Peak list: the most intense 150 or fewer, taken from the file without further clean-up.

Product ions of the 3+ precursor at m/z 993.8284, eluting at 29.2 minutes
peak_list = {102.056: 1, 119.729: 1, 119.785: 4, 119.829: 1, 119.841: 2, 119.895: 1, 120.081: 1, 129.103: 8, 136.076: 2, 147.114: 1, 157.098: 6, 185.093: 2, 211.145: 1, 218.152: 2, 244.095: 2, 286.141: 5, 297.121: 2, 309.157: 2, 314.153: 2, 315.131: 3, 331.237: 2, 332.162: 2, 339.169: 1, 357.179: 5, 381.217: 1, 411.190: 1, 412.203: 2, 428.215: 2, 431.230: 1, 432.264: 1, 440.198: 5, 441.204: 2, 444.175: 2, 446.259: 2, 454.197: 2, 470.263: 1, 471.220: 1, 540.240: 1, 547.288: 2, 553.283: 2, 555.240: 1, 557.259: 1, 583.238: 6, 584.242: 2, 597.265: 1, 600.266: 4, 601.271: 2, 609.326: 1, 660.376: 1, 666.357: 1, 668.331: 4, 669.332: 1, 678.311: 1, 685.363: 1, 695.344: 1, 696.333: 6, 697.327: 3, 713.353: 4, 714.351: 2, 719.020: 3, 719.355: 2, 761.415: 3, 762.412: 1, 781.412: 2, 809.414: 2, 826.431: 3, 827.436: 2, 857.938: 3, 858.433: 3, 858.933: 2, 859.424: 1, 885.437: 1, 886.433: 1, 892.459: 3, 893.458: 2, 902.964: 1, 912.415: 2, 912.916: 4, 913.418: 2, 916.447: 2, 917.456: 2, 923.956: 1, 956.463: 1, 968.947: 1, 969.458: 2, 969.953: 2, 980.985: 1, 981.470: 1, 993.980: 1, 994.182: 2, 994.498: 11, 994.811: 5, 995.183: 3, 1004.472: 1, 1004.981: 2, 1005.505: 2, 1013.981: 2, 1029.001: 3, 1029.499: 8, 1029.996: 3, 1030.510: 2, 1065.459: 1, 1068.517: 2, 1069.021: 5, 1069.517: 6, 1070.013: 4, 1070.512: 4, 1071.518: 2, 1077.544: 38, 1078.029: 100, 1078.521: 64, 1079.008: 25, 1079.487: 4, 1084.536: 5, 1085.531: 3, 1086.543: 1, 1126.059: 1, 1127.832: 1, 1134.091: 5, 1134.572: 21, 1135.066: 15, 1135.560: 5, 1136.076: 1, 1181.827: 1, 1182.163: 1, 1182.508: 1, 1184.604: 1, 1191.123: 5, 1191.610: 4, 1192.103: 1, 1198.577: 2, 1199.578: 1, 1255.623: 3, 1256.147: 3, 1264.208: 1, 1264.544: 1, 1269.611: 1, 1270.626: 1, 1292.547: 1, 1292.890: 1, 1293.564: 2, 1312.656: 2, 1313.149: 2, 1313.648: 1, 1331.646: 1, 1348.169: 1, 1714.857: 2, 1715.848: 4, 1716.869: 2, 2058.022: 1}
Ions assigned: y1 (147.114) | y2 (218.152) | y3 (331.237) | y4 (446.259) | y5 (609.326) | y7 (859.424) | y8 (916.447) | y10 (1084.536) | y11 (1198.577) | y12 (1269.611) | y15^2 (809.414) | y16 (1714.857) | y16^2 (857.938) | y19^2 (1029.001) | y20^2 (1077.544) | b2 (157.098) | b3 (286.141) | b4 (357.179) | b5 (471.220) | b6 (600.266) | b7 (713.353) | b8 (826.431) | b11 (1134.572) | y9-H2O (969.458) | y20-H2O^2 (1068.517) | y20-NH3^2 (1069.021) | b4-H2O (339.169) | b5-NH3 (454.197) | b6-NH3 (583.238) | b7-H2O (695.344) | b7-NH3 (696.333) | a2 (129.103) | int EAN-H2O (297.121) | int PPN (309.157) | int EAN (315.131) | int ANEI (428.215) | int PPNM (440.198) | int EANE (444.175) | int NEIL (470.263) | immonium E (102.056) | immonium Y (136.076) | int PPNM M+1 (441.204) | b6-NH3 M+1 (584.242) | b6 M+1 (601.271) | b7 M+1 (714.351) | b8 M+1 (827.436) | y16^2 M+1 (858.433) | y16^2 M+2 (858.933) | y8 M+1 (917.456) | y20-NH3^2 M+1 (1069.517) | y20-NH3^2 M+2 (1070.013) | y20-NH3^2 M+3 (1070.512) | y10 M+1 (1085.531) | y10 M+2 (1086.543) | y11 M+1 (1199.578) | y16 M+1 (1715.848)
Possible sequences:
  GVEANEILPPNMPGYKANPAGYSYDLAK 99%
Calculated monoisotopic mass: 2978.4484 Da
Precursor error: +5.0 ppm
Explained intensity: 35%
Backbone bonds with an ion: 21 of 27
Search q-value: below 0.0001
Protein match: Periplasmic oligopeptide-binding protein (DEACI_1014, A0A8S0WWL1)
Taxon: Acididesulfobacillus acetoxydans

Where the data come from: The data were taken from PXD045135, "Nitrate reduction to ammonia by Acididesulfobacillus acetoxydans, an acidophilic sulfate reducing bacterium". organism=Acididesulfobacillus acetoxydans. Sample conditions: strain: DSM 29876; material: cells; medium: anoxic basal medium with glycerol and yeast extract; time: mid-exponential phase; treatment: nitrate as electron acceptor (20 mM nitrate). Digest: trypsin. Acquired on Orbitrap Exploris 480 with HCD.